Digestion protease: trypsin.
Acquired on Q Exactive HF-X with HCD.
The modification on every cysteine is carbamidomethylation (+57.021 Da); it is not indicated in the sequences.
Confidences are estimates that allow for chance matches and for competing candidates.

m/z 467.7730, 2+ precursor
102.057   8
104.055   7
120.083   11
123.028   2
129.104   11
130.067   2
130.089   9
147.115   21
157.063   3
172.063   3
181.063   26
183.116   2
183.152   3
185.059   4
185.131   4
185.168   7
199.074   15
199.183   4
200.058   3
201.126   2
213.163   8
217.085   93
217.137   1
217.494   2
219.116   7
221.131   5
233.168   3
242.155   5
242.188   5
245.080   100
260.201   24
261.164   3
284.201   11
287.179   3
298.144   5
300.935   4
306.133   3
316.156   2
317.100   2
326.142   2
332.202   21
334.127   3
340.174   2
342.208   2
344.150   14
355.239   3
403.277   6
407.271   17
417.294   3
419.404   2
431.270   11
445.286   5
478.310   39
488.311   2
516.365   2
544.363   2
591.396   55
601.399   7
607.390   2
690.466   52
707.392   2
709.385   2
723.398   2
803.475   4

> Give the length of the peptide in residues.
Residues: 8.

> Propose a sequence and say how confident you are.
DEVIAFLK (99%)

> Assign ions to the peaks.
147.115,y1 +K
260.201,y2 +L
407.271,y3 +F
478.310,y4 +A
591.396,y5 +I
690.466,y6 +V
245.080,b2 +DE
344.150,b3 +V
129.104,y1-H2O
130.089,y1-NH3
242.188,y2-H2O
326.142,b3-H2O
217.085,a2
316.156,a3
185.131,int. IA
185.168,int. VI-CO
213.163,int. VI
219.116,int. AF
233.168,int. FL-CO
261.164,int. FL
284.201,int. VIA
332.202,int. IAF
342.208,int. EVI
431.270,int. VIAF
445.286,int. IAFL
102.057,imm(E)
120.083,imm(F)

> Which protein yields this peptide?
Ribonuclease R (rnr, A0A1D2JW07, Brochothrix thermosphacta), residues 9 to 16.

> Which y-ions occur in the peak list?
y1, y2, y3, y4, y5 and y6.